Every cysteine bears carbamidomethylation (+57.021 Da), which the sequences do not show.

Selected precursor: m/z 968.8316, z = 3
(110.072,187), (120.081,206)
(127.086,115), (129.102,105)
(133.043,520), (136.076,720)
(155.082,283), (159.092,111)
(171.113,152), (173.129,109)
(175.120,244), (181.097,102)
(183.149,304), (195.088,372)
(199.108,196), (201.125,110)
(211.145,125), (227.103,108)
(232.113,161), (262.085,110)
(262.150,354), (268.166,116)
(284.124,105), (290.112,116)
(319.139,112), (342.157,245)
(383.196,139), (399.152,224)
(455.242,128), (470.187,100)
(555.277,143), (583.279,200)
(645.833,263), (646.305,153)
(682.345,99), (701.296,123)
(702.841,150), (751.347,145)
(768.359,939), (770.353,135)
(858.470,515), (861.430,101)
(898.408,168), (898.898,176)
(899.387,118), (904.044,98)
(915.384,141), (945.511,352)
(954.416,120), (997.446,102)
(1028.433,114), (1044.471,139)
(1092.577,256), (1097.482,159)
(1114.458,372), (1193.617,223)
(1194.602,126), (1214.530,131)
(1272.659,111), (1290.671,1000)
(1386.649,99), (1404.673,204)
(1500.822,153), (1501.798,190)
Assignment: GHFIYKN(deam)VSEDLPLPTFSPTLLGDSR - 0.95
Molecular formula: C133H202N32O41; Calculated mass: 2903.4705 Da; Matched intensity: 51%; Backbone bonds with an ion: 13 of 25; Source protein: Cholesteryl ester transfer protein (CETP, P11597); Protein's organism: Homo sapiens; Measured neutral mass: 2903.473 Da
Interpreted peaks: y12 1290.671, imm(Y) 136.076, y8 858.470, b2 195.088, y2 262.150, y9 945.511, int(LP-CO) 183.149, y12^2 645.833, y10 1092.577, b3 342.157, y1 175.120, y11 1193.617, imm(F) 120.081, b12 1404.673, int(PT) 199.108, imm(H) 110.072, b11^2 646.305, y14 1500.822, int(LG) 171.113, b12^2 702.841, b4 455.242, int(LP) 211.145, y12-H2O 1272.659, int(PT-H2O) 181.097, b7 861.430, b12-H2O 1386.649

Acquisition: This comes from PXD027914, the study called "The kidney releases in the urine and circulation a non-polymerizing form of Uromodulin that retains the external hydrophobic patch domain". Organism: Homo sapiens. Experimental condition: material: urine; method: Orbitrap Exploris 480, FAIMS 3 compensation voltages, 180 min gradient. Cleaved with trypsin. Precursor fragmentation: HCD.